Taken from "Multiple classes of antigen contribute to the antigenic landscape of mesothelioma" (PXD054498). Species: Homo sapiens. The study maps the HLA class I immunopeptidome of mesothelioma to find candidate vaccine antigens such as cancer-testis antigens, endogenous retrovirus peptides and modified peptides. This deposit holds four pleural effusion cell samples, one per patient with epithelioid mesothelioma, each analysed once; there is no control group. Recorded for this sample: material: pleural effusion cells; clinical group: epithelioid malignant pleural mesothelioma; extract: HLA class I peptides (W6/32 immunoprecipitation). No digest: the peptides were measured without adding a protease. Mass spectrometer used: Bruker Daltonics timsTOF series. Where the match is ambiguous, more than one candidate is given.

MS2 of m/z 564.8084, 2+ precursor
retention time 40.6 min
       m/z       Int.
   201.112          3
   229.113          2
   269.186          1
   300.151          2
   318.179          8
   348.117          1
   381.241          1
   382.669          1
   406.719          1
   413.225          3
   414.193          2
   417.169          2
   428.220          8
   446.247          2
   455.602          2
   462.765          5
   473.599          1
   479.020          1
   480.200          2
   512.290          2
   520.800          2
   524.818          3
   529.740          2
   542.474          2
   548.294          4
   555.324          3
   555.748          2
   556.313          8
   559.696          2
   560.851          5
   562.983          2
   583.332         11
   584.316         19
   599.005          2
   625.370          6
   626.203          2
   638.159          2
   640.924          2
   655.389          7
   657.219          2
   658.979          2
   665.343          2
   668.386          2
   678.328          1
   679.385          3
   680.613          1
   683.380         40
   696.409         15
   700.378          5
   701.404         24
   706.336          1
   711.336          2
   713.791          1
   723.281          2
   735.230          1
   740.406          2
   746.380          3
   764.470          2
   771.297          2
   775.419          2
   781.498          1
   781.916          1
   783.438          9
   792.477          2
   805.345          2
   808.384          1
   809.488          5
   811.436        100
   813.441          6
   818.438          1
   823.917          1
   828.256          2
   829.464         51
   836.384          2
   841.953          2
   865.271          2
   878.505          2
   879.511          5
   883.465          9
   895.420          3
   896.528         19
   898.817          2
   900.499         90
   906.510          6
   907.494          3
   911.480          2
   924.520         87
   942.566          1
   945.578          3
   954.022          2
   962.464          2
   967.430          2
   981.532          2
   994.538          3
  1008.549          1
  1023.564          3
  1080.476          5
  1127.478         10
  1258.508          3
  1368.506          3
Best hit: DLAQRVQLW (secure, 99%)
PTMs: none; Formula: C51H81N15O14; Calculated mass: 1127.6087 Da; Mass error: -5.7 ppm; Matched intensity: 71%; Bonds covered: 7 of 8; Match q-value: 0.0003; Protein: BLOC-3 complex member HPS1 (HPS1, Q92902); Taxon: Homo sapiens; Measured neutral mass: 1127.602 Da
Assigned peaks: {"229.113": "b2", "300.151": "b3", "318.179": "y2", "406.719": "y6-NH3++", "428.220": "y3-H2O", "462.765": "b8++", "512.290": "int QRVQ", "556.313": "a5", "584.316": "b5", "655.389": "a6", "683.380": "b6", "701.404": "y5", "783.438": "a7", "811.436": "b7", "829.464": "y6", "883.465": "y7-NH3", "896.528": "a8", "900.499": "y7", "906.510": "b8-H2O", "907.494": "b8-NH3", "924.520": "b8"}